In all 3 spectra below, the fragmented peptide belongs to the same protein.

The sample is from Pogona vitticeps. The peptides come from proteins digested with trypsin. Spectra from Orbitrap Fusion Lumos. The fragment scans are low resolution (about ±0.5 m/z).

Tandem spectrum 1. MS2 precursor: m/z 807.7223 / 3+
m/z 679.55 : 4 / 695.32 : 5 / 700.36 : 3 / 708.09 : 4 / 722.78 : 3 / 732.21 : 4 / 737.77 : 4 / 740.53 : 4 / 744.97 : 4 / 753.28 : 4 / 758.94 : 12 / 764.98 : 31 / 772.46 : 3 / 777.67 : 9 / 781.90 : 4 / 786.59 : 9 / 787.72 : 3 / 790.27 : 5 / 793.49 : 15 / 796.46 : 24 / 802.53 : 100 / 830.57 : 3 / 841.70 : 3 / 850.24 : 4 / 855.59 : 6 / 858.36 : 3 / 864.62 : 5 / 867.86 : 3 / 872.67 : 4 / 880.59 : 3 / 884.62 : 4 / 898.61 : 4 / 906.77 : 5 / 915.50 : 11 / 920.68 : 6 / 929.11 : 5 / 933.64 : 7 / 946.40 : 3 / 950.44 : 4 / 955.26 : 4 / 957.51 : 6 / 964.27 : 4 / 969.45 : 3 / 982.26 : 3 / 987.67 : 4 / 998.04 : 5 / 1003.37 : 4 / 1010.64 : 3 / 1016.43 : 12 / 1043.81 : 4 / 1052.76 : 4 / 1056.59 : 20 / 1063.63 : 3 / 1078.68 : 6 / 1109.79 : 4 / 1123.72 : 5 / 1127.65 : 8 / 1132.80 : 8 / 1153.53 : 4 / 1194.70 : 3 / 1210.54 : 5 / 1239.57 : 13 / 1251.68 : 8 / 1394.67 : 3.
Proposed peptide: EGNVRVSRELAGHTGYLSC(cam)C(cam)R
How sure: 0.99
Ions assigned:
m/z 679.55 : 4 "?" / 695.32 : 5 "y5+" / 700.36 : 3 "?" / 708.09 : 4 "?" / 722.78 : 3 "?" / 732.21 : 4 "?" / 737.77 : 4 "?" / 740.53 : 4 "?" / 744.97 : 4 "?" / 753.28 : 4 "?" / 758.94 : 12 "y20-H2O+++" / 764.98 : 31 "y20+++" / 772.46 : 3 "?" / 777.67 : 9 "?" / 781.90 : 4 "?" / 786.59 : 9 "?" / 787.72 : 3 "?" / 790.27 : 5 "?" / 793.49 : 15 "?" / 796.46 : 24 "?" / 802.53 : 100 "?" / 830.57 : 3 "?" / 841.70 : 3 "?" / 850.24 : 4 "?" / 855.59 : 6 "?" / 858.36 : 3 "y6+" / 864.62 : 5 "?" / 867.86 : 3 "?" / 872.67 : 4 "?" / 880.59 : 3 "?" / 884.62 : 4 "?" / 898.61 : 4 "b8+" / 906.77 : 5 "?" / 915.50 : 11 "y7+" / 920.68 : 6 "?" / 929.11 : 5 "?" / 933.64 : 7 "?" / 946.40 : 3 "?" / 950.44 : 4 "?" / 955.26 : 4 "?" / 957.51 : 6 "?" / 964.27 : 4 "?" / 969.45 : 3 "?" / 982.26 : 3 "?" / 987.67 : 4 "?" / 998.04 : 5 "?" / 1003.37 : 4 "?" / 1010.64 : 3 "?" / 1016.43 : 12 "y8+" / 1043.81 : 4 "?" / 1052.76 : 4 "?" / 1056.59 : 20 "?" / 1063.63 : 3 "?" / 1078.68 : 6 "?" / 1109.79 : 4 "?" / 1123.72 : 5 "?" / 1127.65 : 8 "?" / 1132.80 : 8 "?" / 1153.53 : 4 "y9+" / 1194.70 : 3 "?" / 1210.54 : 5 "y10+" / 1239.57 : 13 "?" / 1251.68 : 8 "?" / 1394.67 : 3 "y12+".

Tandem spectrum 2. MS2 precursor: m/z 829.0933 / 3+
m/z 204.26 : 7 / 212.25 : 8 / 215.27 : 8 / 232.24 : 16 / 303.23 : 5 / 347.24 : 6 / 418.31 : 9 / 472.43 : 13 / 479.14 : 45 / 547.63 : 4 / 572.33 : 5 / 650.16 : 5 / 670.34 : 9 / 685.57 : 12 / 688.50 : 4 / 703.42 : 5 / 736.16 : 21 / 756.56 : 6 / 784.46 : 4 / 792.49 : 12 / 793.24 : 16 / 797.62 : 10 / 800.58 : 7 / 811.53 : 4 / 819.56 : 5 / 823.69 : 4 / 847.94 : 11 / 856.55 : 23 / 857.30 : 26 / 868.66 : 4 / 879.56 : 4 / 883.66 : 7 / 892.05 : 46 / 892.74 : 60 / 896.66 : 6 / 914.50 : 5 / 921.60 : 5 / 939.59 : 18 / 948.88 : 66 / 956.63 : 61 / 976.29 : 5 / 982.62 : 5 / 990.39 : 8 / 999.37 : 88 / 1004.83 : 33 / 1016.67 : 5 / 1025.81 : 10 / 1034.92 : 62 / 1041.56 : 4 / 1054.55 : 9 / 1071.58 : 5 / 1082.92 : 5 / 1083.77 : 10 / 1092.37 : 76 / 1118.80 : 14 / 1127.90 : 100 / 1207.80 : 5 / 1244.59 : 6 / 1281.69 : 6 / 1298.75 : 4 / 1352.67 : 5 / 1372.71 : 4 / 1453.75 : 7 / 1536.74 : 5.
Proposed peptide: AC(cam)ADATLAQITANIDPVGRIQMR
How sure: 0.99
Ions assigned:
m/z 204.26 : 7 "a2+" / 212.25 : 8 "?" / 215.27 : 8 "?" / 232.24 : 16 "b2+" / 303.23 : 5 "b3+" / 347.24 : 6 "?" / 418.31 : 9 "b4+" / 472.43 : 13 "?" / 479.14 : 45 "y8++" / 547.63 : 4 "?" / 572.33 : 5 "b6-H2O+" / 650.16 : 5 "y11++" / 670.34 : 9 "?" / 685.57 : 12 "?" / 688.50 : 4 "?" / 703.42 : 5 "?" / 736.16 : 21 "y13++" / 756.56 : 6 "?" / 784.46 : 4 "?" / 792.49 : 12 "y14++" / 793.24 : 16 "?" / 797.62 : 10 "?" / 800.58 : 7 "?" / 811.53 : 4 "?" / 819.56 : 5 "?" / 823.69 : 4 "?" / 847.94 : 11 "y15-H2O++ or y15-NH3++" / 856.55 : 23 "y15++" / 857.30 : 26 "?" / 868.66 : 4 "?" / 879.56 : 4 "?" / 883.66 : 7 "?" / 892.05 : 46 "b18++ or y16++" / 892.74 : 60 "?" / 896.66 : 6 "?" / 914.50 : 5 "?" / 921.60 : 5 "?" / 939.59 : 18 "y8-NH3+ or y17-H2O++" / 948.88 : 66 "y17++" / 956.63 : 61 "y8+" / 976.29 : 5 "?" / 982.62 : 5 "?" / 990.39 : 8 "y18-H2O++" / 999.37 : 88 "y18++" / 1004.83 : 33 "?" / 1016.67 : 5 "?" / 1025.81 : 10 "y19-H2O++" / 1034.92 : 62 "y19++" / 1041.56 : 4 "?" / 1054.55 : 9 "y9-NH3+" / 1071.58 : 5 "y9+" / 1082.92 : 5 "?" / 1083.77 : 10 "?" / 1092.37 : 76 "y20++" / 1118.80 : 14 "y21-H2O++" / 1127.90 : 100 "y21++" / 1207.80 : 5 "y22++" / 1244.59 : 6 "?" / 1281.69 : 6 "?" / 1298.75 : 4 "y11+" / 1352.67 : 5 "?" / 1372.71 : 4 "?" / 1453.75 : 7 "?" / 1536.74 : 5 "?".

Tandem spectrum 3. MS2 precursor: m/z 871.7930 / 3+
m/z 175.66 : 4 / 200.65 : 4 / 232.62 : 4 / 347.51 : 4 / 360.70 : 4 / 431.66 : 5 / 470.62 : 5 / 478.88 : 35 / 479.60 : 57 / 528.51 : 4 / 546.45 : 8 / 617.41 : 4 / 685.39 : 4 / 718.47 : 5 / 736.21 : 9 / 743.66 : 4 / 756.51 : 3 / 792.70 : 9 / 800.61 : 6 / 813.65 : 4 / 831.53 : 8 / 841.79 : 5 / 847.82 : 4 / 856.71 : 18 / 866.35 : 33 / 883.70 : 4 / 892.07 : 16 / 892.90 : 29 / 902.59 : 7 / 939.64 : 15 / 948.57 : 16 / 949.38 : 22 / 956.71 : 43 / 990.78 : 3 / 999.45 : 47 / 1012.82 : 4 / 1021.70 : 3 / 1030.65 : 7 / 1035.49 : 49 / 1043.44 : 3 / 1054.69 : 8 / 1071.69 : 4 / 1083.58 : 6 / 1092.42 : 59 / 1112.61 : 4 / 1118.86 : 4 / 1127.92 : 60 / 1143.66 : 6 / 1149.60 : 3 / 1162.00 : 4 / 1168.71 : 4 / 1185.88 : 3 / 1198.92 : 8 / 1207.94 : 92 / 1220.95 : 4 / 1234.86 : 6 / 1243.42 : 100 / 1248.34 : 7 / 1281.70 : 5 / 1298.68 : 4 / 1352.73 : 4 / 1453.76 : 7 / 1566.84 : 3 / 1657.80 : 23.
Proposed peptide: KAC(cam)ADATLAQITANIDPVGRIQMR
How sure: 0.99
Ions assigned:
m/z 175.66 : 4 "?" / 200.65 : 4 "?" / 232.62 : 4 "?" / 347.51 : 4 "?" / 360.70 : 4 "?" / 431.66 : 5 "?" / 470.62 : 5 "?" / 478.88 : 35 "y8++" / 479.60 : 57 "?" / 528.51 : 4 "?" / 546.45 : 8 "b5+" / 617.41 : 4 "b6+" / 685.39 : 4 "?" / 718.47 : 5 "b7+" / 736.21 : 9 "y13++" / 743.66 : 4 "?" / 756.51 : 3 "?" / 792.70 : 9 "y14++" / 800.61 : 6 "?" / 813.65 : 4 "b8-H2O+" / 831.53 : 8 "b8+" / 841.79 : 5 "?" / 847.82 : 4 "?" / 856.71 : 18 "y15++" / 866.35 : 33 "?" / 883.70 : 4 "?" / 892.07 : 16 "y16++" / 892.90 : 29 "?" / 902.59 : 7 "b9+" / 939.64 : 15 "y8-NH3+ or y17-H2O++" / 948.57 : 16 "y17++" / 949.38 : 22 "?" / 956.71 : 43 "y8+" / 990.78 : 3 "?" / 999.45 : 47 "y18++" / 1012.82 : 4 "?" / 1021.70 : 3 "?" / 1030.65 : 7 "b10+" / 1035.49 : 49 "?" / 1043.44 : 3 "?" / 1054.69 : 8 "y9-NH3+" / 1071.69 : 4 "y9+" / 1083.58 : 6 "?" / 1092.42 : 59 "y20++" / 1112.61 : 4 "?" / 1118.86 : 4 "y21-H2O++" / 1127.92 : 60 "y21++" / 1143.66 : 6 "b11+" / 1149.60 : 3 "?" / 1162.00 : 4 "?" / 1168.71 : 4 "?" / 1185.88 : 3 "?" / 1198.92 : 8 "y22-H2O++" / 1207.94 : 92 "y22++" / 1220.95 : 4 "?" / 1234.86 : 6 "?" / 1243.42 : 100 "y23++" / 1248.34 : 7 "?" / 1281.70 : 5 "y11-NH3+" / 1298.68 : 4 "?" / 1352.73 : 4 "?" / 1453.76 : 7 "?" / 1566.84 : 3 "?" / 1657.80 : 23 "b16+".

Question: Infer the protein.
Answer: Guanine nucleotide-binding protein G(I)/G(S)/G(T) subunit beta-1 (GNB1, A0ABM5EKQ1).

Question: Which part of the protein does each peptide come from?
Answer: KACADATLAQITANIDPVGRIQMR (23-46), ACADATLAQITANIDPVGRIQMR (24-46), EGNVRVSRELAGHTGYLSCCR (130-150).

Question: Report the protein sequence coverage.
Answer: Of the 340 residues in the protein, the peptides cover 45, or 13%.